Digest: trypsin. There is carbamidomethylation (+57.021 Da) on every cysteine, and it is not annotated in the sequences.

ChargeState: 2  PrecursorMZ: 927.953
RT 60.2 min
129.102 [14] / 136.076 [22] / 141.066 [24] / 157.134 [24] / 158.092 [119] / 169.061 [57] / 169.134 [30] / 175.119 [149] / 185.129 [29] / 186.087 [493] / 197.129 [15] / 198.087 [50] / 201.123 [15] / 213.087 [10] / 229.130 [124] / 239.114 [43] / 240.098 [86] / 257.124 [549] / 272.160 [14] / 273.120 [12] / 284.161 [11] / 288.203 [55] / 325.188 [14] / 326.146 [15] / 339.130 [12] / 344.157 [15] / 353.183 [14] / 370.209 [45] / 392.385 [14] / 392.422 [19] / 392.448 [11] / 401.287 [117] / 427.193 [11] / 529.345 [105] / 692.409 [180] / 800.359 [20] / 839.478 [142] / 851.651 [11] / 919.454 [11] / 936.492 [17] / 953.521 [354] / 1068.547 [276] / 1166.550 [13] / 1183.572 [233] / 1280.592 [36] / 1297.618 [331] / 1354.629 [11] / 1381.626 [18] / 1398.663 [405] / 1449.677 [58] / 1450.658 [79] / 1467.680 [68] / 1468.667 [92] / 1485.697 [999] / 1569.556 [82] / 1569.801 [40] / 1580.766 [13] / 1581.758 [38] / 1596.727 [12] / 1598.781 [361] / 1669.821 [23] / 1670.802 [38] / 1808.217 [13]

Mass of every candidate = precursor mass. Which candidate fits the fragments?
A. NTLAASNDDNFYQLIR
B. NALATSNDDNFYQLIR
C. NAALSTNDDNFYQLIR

C, i.e. NAALSTNDDNFYQLIR. Totals of matched b and y ions: 10 for A, 14 for B and 17 for C.

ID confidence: confident
Marked peaks:
imm(Y): 136.076
int. AL-CO: 157.134
a2: 158.092
b2-NH3: 169.061
y1: 175.119
int. AL: 185.129
b2: 186.087
int. LS: 201.123
a3: 229.130
b3-H2O: 239.114
b3-NH3: 240.098
b3: 257.124
int. ALS: 272.160
y2: 288.203
b4-NH3: 353.183
b4: 370.209
y3: 401.287
y4: 529.345
y5: 692.409
y6: 839.478
y7-NH3: 936.492
y7: 953.521
y8: 1068.547
y9-NH3: 1166.550
y9: 1183.572
y10-NH3: 1280.592
y10: 1297.618
y11-NH3: 1381.626
y11: 1398.663
y12-H2O: 1467.680
y12-NH3: 1468.667
y12: 1485.697
y13-H2O: 1580.766
y13-NH3: 1581.758
y13: 1598.781
y14: 1669.821